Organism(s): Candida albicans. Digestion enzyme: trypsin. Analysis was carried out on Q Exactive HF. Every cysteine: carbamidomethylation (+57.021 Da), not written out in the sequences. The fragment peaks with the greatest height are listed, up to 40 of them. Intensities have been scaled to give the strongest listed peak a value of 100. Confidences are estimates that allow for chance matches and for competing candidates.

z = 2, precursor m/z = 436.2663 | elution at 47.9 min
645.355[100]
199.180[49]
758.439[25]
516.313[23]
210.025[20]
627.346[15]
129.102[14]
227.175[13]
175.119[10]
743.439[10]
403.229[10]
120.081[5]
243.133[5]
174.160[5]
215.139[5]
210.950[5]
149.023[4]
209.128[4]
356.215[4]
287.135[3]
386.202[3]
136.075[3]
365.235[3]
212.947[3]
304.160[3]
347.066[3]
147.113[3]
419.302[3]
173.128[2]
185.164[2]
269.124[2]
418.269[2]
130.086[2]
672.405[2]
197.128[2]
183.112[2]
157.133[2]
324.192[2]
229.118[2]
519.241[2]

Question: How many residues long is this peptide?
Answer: 7 residues in total.

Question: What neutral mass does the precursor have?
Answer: Taking the proton mass 1.00728 off the m/z and then multiplying by 2 gives 870.518 Da.

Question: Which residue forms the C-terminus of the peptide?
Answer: R = arginine.

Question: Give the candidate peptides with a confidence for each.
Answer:
- IIELVER (prob. 99%)

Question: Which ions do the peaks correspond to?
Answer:
y1	175.119
a2	199.180
internal-IE-28	215.139
b2	227.175
internal-VE	229.118
internal-IE	243.133
y2-17	287.135
y2	304.160
b3	356.215
y3-17	386.202
y3	403.229
y4	516.313
y5-18	627.346
y5	645.355
y6	758.439

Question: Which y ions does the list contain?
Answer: y1, y2, y3, y4, y5 and y6.

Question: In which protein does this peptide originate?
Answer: Zuotin (ZUO1, Q5AF98), residues 265 to 271.

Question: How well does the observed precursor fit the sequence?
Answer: Calculated m/z 436.2660 implies an error of +0.7 ppm.